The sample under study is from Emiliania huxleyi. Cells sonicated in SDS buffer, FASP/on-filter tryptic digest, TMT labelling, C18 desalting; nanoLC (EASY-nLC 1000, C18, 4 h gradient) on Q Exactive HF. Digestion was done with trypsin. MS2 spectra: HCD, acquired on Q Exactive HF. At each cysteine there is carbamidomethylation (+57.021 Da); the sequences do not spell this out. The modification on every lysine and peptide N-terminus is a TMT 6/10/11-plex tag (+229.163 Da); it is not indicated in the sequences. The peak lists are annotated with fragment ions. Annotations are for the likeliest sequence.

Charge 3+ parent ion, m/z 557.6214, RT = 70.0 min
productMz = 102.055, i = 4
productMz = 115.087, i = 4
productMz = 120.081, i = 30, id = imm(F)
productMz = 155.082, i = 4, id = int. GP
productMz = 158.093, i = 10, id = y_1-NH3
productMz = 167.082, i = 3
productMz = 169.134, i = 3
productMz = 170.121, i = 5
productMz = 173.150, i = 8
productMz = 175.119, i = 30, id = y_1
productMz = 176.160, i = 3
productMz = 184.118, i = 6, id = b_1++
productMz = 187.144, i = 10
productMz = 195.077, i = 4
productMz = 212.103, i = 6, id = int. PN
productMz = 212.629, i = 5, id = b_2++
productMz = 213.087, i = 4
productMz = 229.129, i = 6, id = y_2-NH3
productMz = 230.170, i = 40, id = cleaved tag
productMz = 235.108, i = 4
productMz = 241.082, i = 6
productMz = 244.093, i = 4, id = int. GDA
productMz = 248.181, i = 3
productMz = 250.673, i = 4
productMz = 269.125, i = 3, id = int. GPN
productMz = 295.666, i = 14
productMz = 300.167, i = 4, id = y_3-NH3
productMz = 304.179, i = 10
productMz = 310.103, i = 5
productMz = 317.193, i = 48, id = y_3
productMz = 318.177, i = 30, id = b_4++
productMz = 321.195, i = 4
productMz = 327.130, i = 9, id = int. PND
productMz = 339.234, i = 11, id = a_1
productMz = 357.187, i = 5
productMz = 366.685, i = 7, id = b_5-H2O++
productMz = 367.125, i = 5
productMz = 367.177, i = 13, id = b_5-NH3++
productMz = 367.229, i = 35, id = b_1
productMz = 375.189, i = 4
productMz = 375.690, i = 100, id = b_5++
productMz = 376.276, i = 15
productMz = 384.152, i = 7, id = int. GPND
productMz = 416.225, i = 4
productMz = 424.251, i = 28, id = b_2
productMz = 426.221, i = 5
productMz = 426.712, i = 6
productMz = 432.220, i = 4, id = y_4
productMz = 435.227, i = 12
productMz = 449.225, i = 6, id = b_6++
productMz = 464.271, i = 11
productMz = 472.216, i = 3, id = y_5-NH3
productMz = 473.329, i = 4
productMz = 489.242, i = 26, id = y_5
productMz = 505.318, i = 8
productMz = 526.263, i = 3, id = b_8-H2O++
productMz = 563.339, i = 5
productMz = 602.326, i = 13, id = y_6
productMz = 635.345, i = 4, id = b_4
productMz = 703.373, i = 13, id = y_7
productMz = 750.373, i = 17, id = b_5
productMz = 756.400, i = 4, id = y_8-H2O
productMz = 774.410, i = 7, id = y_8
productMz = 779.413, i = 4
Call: HGPNDFATLGDAAR
Certainty: 99%
Modified residues: only the fixed ones | Chemical formula: C69[13C]4H112N21[15N]O23 | Error: +2.9 ppm | Bonds covered: 11 of 13 | Observed mass: 1669.842 Da | Order not fixed by the main ion series: P3-N4